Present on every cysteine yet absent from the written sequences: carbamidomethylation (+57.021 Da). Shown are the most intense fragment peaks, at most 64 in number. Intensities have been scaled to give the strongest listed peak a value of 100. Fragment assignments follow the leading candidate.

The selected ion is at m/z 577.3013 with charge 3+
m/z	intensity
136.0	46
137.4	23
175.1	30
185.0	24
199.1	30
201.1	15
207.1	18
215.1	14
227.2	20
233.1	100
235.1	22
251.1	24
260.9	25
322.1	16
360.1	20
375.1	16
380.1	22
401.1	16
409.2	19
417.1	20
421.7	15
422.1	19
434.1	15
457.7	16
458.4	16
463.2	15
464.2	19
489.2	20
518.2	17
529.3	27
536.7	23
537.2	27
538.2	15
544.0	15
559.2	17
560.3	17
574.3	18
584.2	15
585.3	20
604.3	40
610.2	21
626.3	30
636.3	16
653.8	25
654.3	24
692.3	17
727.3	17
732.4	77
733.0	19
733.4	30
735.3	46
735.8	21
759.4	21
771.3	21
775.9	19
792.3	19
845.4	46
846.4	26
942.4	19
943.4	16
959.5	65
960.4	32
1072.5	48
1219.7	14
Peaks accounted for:
y1 +R 175.1
y3 +QG 360.1
y4 +E 489.2
y5 +D 604.3
y6 +K 732.4
y7 +I 845.4
y8 +N 959.5
y9 +L 1072.5
y9^2+ 536.7
y10 +F 1219.7
y10^2+ 610.2
y11^2+ +S 653.8
y12^2+ +Y 735.3
b6 771.3
y2-NH3 215.1
y8-NH3 942.4
a2 233.1
imm(Y) 136.0
y7 isotope 846.4
y8 isotope 960.4
Candidate: FLYSFLNIKDEQGR
Conf.: firm
Modified residues: none
Theoretical neutral mass: 1728.8835 Da
Cleavages seen: 11 of 13
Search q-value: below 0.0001
Residues whose order the peaks leave open: F1-L2, Q12-G13

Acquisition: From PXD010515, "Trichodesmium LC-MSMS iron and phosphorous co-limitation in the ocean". Sample source (organism): Trichodesmium erythraeum IMS101. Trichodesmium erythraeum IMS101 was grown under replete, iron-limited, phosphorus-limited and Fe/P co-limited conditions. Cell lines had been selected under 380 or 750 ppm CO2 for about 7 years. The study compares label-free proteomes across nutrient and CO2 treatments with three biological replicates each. Sample conditions: strain: IMS101. Digestion of the proteins employed trypsin. The mass spectrometer used for acquisition was Orbitrap Fusion. Fragment masses are of low resolution, good to about 0.5 m/z.